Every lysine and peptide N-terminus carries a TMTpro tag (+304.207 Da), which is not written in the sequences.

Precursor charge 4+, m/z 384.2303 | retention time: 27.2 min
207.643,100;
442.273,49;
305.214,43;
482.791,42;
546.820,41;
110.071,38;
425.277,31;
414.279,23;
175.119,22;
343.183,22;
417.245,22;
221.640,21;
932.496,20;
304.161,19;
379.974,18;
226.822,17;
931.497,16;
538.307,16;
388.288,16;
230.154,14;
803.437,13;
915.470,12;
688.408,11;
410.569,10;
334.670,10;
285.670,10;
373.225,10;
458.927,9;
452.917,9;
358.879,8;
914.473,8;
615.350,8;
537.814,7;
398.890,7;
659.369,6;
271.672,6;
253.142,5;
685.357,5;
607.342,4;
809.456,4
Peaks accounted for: 175.119: y1 +R, 304.161: y2 +E, 417.245: y3 +I, 425.277: y4++ +K, 482.791: y5++ +D, 546.820: y6++ +Q, 442.273: b1 +H, 221.640: b1++, 285.670: b2++ +Q, 685.357: b3 +D, 343.183: b3++, 373.225: b4+++ +K, 537.814: y6-H2O++, 538.307: y6-NH3++, 334.670: b3-NH3++, 414.279: a1, 379.974: precursor-NH3++++, 110.071: imm(H), 305.214: cleaved tag
Leading candidate: HQDKIER - very strong
Elemental formula: C54[13C]14H114N16[15N]4O19
Monoisotopic mass: 1532.8920 Da
Backbone bonds with an ion: 6 of 6
Measured neutral mass: 1532.892 Da

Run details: The digesting enzyme was trypsin. Instrument used: Orbitrap Fusion Lumos.